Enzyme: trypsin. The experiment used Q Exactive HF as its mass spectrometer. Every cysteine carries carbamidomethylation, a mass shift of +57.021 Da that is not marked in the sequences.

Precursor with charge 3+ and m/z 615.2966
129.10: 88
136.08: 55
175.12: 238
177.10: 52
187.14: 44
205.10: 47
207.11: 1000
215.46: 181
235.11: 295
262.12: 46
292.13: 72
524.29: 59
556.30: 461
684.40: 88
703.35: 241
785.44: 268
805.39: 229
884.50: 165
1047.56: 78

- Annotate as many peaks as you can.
  a2	207.11
y4	556.30
b2	235.11
y6	785.44
y12^2	703.35
y1	175.12
y14^2	805.39
y7	884.50
y5	684.40
y8	1047.56
b3	292.13
y8^2	524.29
immonium Y	136.08
internal-FG-CO	177.10
internal-FG	205.10
internal-GFG	262.12

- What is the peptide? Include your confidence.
  SFGFGADDYVTKPFHR
Estimated probability: 99%